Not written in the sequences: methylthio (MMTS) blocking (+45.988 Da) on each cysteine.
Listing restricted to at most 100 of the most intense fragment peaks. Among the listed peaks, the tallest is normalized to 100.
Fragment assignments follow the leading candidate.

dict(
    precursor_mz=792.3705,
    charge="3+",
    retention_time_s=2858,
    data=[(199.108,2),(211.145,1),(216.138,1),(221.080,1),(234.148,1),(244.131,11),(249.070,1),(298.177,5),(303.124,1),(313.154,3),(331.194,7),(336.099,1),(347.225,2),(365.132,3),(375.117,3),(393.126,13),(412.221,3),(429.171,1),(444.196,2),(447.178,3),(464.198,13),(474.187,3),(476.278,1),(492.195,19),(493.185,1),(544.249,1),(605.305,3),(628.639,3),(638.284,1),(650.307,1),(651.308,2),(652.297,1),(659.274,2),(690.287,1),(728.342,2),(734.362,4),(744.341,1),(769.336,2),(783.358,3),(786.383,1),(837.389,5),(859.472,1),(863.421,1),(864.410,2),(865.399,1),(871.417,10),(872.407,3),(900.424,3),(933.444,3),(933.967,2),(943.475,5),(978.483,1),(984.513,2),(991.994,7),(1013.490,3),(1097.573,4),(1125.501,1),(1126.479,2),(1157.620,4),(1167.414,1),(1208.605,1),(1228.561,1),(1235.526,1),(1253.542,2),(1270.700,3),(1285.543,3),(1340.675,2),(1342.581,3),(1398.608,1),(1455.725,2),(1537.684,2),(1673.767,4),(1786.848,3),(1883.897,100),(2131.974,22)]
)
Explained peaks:
234.148 → y2 +SK
347.225 → y3 +L
476.278 → y4 +E
605.305 → y5 +E
734.362 → y6 +E
871.417 → y7 +H
984.513 → y8 +I
1097.573 → y9 +L
1340.675 → y11 +DQ
1455.725 → y12 +D
728.342 → y12(2+)
1673.767 → y14 +SM
837.389 → y14(2+)
1786.848 → y15 +L
1883.897 → y16 +P
991.994 → y17(2+) +V
2131.974 → y18 +C
244.131 → b3 +SGV
393.126 → b4 +C
492.195 → b5 +V
1208.605 → y10-NH3
933.444 → y16-H2O(2+)
933.967 → y16-NH3(2+)
375.117 → b4-H2O
474.187 → b5-H2O
216.138 → a3
365.132 → a4
464.198 → a5
786.383 → prec-H2O(3+)
211.145 → internal-PL
221.080 → internal-VC-CO
249.070 → internal-VC
298.177 → internal-PLS
544.249 → internal-PLSMD
659.274 → internal-PLSMDD
872.407 → y7+i
Best match: SGVCVPLSMDDQLIHEEELSK
Posterior probability: 0.99
Other contenders: none
Elemental formula: C99H163N25O36S3; Monoisotopic mass: 2374.0855 Da; Mass error: +1.8 ppm; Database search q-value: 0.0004; Protein's organism: Trypanosoma brucei; Order not fixed by the main ion series: S1-V3, S8-M9, D11-Q12, S20-K21
Likely also present: GALGGTCLNVGCIPSK (2+), giving y3 331.194, y6 650.307, y8 863.421, y10 1125.501

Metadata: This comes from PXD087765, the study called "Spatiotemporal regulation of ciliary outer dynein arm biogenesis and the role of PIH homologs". Organism of origin: Trypanosoma brucei. Sample details: genotype: PIH1D1 RNAi knockdown. Enzyme: trypsin. Instrument for these spectra: TripleTOF 5600.